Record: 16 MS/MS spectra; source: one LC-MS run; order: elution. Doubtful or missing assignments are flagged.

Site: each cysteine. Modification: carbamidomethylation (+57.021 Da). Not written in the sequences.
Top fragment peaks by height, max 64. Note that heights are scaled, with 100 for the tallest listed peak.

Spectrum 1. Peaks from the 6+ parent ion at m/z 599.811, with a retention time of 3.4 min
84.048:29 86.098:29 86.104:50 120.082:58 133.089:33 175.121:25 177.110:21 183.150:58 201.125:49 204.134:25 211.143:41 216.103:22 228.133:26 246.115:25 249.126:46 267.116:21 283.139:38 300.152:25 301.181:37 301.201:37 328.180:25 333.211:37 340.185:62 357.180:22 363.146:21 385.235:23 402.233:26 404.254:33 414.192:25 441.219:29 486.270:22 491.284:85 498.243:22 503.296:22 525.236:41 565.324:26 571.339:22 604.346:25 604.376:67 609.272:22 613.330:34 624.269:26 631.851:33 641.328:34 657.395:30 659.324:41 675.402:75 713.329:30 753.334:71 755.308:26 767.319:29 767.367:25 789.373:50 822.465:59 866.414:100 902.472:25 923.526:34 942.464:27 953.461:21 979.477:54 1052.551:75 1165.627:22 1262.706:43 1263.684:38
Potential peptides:
1) VCHQVELISNNPNASQQSIVIPLETFALSASVK [highly likely]
Molecular formula: C157H257N43O51S | Calculated monoisotopic mass: 3592.8559 Da | Matched intensity: 41% | Source protein: Plasminogen-binding protein PgbB (pgbB, O25534)
Annotated peaks: 86.098 [immonium L/I] | 120.082 [immonium F] | 283.139 [internal-PNA] | 333.211 [y3] | 340.185 [internal-PLE] | 404.254 [y4] | 491.284 [y5] | 604.376 [y6] | 631.851 [y12^2] | 657.395 [y7-H2O] | 675.402 [y7] | 753.334 [b6] | 822.465 [y8] | 866.414 [b7] | 923.526 [y9] | 1052.551 [y10] | 1165.627 [y11] | 1262.706 [y12]

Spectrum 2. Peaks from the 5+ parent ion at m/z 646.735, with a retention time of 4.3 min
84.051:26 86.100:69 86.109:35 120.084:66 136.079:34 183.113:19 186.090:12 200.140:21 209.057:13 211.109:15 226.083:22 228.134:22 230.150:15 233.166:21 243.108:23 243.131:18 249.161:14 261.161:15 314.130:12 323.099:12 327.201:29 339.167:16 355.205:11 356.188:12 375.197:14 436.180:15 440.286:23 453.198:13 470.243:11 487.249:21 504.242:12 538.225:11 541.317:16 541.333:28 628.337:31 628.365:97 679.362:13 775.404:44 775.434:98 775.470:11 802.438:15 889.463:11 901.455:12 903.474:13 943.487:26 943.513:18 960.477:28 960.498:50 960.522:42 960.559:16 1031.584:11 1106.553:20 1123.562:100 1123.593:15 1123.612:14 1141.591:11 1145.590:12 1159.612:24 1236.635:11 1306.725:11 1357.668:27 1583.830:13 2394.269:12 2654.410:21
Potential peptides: no peptide assigned

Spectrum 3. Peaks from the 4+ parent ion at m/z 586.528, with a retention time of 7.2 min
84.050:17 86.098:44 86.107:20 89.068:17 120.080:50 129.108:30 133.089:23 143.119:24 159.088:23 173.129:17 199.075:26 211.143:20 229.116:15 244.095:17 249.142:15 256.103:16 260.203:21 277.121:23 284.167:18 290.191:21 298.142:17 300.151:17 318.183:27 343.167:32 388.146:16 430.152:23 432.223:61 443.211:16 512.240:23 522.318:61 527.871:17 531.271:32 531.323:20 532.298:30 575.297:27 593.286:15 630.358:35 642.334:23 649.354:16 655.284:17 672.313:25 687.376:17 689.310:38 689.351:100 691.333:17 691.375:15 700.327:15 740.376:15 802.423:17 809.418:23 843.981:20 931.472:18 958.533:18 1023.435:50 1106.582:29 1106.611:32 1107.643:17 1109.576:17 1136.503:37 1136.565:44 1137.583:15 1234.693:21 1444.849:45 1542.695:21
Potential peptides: unidentified

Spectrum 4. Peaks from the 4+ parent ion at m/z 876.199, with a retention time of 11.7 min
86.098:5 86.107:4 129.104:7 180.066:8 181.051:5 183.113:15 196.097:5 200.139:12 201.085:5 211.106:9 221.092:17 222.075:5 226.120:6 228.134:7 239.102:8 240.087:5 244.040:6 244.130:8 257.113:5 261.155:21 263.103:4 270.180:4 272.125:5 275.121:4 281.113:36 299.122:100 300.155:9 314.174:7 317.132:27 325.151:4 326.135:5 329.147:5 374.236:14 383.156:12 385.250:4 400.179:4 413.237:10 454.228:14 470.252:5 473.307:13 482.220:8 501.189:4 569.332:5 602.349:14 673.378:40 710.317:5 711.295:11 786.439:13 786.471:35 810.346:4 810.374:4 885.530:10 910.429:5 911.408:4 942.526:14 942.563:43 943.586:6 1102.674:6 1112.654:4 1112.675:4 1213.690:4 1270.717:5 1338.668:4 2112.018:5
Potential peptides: no peptide assigned

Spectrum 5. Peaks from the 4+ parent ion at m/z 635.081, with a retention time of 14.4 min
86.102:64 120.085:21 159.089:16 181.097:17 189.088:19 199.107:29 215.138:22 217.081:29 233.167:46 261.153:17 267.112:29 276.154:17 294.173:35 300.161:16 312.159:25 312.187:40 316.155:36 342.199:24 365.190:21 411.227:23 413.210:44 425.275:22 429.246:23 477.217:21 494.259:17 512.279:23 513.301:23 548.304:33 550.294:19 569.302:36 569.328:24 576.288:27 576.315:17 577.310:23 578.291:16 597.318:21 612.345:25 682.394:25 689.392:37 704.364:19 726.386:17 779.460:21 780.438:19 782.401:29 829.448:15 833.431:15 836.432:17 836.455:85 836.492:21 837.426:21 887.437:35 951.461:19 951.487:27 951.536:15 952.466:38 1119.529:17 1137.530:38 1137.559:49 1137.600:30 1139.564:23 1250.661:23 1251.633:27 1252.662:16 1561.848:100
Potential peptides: no reliable match

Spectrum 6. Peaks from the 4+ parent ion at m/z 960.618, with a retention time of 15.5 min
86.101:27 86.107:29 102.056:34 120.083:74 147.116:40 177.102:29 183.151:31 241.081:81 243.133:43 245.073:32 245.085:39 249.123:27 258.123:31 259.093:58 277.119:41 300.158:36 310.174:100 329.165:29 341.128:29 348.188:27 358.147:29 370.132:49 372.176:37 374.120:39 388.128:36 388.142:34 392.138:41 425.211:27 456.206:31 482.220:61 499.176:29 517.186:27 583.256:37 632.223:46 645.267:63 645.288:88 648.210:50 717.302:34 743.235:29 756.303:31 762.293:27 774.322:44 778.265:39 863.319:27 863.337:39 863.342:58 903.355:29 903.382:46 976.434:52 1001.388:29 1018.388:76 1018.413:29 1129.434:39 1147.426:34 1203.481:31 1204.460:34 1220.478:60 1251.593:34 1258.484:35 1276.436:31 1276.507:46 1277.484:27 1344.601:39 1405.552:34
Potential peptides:
1) MKDYEDELEDFEEEELEGFEEEDEEYNDYK [about even]
Annotated peaks: 102.056 [immonium E] | 120.083 [immonium F] | 310.174 [y2] | 358.147 [b3-NH3] | 425.211 [y3] | 1204.460 [y9] | 1277.484 [y20-H2O^2]

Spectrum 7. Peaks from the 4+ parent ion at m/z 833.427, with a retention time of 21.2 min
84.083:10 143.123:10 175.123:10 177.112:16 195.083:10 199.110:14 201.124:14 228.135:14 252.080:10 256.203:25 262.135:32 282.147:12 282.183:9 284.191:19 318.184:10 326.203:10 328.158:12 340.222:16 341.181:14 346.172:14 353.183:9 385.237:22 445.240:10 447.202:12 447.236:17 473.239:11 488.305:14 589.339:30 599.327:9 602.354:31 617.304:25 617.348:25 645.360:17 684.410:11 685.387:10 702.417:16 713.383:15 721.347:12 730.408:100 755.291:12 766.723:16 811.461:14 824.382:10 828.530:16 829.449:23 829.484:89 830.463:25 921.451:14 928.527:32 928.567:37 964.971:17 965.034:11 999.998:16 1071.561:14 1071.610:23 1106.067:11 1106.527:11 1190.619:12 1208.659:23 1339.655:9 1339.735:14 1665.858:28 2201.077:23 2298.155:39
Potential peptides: no peptide assigned

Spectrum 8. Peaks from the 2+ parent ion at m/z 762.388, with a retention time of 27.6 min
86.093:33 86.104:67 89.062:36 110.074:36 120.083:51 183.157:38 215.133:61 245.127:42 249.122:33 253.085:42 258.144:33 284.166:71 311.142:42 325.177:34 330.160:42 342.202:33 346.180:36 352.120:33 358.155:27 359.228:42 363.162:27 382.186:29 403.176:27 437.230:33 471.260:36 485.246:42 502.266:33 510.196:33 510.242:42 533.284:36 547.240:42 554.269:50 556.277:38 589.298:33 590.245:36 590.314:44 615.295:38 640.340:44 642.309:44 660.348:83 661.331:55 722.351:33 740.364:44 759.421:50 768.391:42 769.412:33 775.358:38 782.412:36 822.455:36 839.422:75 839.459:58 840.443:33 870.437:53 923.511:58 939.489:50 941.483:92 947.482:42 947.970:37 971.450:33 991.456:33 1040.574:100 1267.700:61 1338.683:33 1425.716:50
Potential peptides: not identified

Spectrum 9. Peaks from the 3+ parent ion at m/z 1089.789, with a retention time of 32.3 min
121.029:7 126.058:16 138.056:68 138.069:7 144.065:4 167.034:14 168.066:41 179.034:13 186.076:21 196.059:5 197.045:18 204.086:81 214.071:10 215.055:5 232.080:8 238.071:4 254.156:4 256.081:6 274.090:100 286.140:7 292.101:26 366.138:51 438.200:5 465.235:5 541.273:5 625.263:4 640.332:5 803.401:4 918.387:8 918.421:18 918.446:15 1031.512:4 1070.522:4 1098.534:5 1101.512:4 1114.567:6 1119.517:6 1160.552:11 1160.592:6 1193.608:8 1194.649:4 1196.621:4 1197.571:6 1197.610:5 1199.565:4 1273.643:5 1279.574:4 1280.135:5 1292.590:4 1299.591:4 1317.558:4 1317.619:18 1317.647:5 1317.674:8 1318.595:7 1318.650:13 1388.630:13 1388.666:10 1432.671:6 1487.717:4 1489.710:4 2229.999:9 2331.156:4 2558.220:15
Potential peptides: no reliable match

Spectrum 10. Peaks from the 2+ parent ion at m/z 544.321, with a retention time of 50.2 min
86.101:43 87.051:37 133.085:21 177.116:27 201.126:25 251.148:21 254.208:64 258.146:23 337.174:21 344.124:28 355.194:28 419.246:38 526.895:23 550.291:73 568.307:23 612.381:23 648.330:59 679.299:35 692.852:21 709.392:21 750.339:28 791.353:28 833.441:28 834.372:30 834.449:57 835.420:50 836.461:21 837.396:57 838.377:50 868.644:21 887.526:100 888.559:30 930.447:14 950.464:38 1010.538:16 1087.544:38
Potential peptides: no confident match

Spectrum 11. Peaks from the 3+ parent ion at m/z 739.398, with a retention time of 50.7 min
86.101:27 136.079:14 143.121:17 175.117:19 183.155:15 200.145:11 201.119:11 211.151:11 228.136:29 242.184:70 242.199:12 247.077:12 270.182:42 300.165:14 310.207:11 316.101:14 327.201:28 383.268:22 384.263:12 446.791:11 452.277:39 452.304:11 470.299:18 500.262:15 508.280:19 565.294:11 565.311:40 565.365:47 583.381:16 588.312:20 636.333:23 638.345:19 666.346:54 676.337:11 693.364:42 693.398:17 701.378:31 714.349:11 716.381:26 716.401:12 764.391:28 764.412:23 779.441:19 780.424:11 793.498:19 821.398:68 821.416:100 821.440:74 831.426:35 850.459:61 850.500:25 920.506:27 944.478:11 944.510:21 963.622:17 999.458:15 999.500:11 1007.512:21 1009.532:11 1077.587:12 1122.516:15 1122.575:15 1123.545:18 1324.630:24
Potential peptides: no confident match

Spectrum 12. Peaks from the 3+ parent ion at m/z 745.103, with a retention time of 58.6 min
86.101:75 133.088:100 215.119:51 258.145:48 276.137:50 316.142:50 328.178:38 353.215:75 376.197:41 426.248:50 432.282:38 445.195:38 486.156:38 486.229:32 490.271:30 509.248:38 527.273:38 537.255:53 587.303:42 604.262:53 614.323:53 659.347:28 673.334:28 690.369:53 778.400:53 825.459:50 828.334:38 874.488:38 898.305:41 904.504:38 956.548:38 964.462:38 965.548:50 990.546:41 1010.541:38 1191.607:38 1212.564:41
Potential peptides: no reliable match

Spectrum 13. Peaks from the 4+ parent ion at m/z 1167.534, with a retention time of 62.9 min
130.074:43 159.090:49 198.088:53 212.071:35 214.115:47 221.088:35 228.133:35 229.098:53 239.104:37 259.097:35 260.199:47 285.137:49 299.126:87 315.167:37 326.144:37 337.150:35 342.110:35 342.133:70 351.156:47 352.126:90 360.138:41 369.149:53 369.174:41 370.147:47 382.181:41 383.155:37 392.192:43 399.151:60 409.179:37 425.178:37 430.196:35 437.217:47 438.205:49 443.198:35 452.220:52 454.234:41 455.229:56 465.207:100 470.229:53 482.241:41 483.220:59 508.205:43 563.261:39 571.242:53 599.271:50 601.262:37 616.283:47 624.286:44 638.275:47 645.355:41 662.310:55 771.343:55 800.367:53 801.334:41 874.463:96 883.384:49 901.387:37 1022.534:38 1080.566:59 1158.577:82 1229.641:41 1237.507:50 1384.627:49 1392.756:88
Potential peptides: unidentified

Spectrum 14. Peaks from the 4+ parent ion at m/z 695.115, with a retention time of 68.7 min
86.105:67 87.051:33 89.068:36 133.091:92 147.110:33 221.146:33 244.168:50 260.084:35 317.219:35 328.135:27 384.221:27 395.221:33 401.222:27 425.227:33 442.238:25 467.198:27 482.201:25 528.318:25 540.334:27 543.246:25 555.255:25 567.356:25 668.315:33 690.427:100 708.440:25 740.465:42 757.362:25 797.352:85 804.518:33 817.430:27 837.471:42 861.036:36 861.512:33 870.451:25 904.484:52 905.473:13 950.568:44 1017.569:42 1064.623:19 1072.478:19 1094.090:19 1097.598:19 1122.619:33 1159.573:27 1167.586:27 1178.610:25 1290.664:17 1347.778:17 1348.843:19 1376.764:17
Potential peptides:
1) LPGSSPEEMENNIVRPLELELLGLK [more likely than not]
Annotated peaks: 147.110 [y1] | 317.219 [y3] | 442.238 [b5] | 668.315 [b7] | 690.427 [y12^2] | 797.352 [b8] | 861.036 [y15^2]

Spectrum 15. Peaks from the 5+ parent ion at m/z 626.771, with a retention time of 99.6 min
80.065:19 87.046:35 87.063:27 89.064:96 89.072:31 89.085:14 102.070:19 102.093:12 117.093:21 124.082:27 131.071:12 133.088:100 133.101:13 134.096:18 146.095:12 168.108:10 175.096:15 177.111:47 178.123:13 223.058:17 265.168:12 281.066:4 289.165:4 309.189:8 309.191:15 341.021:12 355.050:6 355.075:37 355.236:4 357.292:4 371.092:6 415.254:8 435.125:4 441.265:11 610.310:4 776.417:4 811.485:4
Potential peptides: not identified

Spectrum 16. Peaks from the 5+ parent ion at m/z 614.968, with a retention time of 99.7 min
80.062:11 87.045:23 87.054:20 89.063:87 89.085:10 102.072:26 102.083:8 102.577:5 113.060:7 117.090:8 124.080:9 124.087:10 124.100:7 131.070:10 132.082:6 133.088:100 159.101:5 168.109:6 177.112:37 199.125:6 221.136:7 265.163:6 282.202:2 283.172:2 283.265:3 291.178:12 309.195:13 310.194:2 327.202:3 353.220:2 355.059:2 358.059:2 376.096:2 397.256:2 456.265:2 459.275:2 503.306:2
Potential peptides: no confident match

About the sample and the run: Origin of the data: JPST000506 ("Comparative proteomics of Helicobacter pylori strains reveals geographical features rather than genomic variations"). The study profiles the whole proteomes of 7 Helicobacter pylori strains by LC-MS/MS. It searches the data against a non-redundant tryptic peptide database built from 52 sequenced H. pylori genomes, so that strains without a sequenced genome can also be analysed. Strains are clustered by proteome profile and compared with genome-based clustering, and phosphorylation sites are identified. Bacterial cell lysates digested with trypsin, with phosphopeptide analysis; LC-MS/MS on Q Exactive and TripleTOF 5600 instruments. Conditions of this sample: organism: Helicobacter pylori. Peptides were produced with trypsin as the protease.